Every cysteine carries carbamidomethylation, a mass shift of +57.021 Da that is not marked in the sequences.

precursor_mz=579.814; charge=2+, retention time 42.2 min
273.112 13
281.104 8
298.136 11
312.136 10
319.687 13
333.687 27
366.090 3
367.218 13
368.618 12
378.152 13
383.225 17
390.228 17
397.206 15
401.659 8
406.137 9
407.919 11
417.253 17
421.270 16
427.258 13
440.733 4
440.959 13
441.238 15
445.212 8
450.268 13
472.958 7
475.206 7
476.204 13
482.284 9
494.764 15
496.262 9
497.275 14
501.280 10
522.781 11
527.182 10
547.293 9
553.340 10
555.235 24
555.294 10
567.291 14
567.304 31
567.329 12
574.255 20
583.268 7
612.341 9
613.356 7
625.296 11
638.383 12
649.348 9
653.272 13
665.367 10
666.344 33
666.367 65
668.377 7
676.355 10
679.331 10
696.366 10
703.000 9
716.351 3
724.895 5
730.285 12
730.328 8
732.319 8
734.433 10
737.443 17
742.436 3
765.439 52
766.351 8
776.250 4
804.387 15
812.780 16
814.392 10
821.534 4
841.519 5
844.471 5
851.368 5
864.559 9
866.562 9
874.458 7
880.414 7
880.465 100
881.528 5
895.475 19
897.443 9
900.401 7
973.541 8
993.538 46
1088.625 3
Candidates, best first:
* AGRPNAVVDLF | 0.99
Modifications: none
Chemical formula: C52H83N15O15
Monoisotopic mass: 1157.6193 Da
Explained intensity: 34%
Source protein: Xaa-pro dipeptidyl-peptidase (CCNA_02237, A0A0H3CBJ5)
Protein positions: 253-263
Protein's organism: Caulobacter vibrioides
Residues the ladder does not order: A1-R3, P4-N5
Fragment assignments: b9 (880.47), b7 (666.37), b8 (765.44), b10 (993.54), b6 (567.30), b7++ (333.69), a8 (737.44), b8++ (383.23), b10++ (497.28), b5 (496.26), b7-NH3 (649.35), y8 (874.46), b9++ (440.73)

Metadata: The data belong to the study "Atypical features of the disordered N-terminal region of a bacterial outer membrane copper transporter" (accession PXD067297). This sample is of Caulobacter vibrioides NA1000 origin. Sample details: strain: NA1000; medium: PYE. Cleavage enzyme: trypsin. Instrument for these spectra: timsTOF Pro.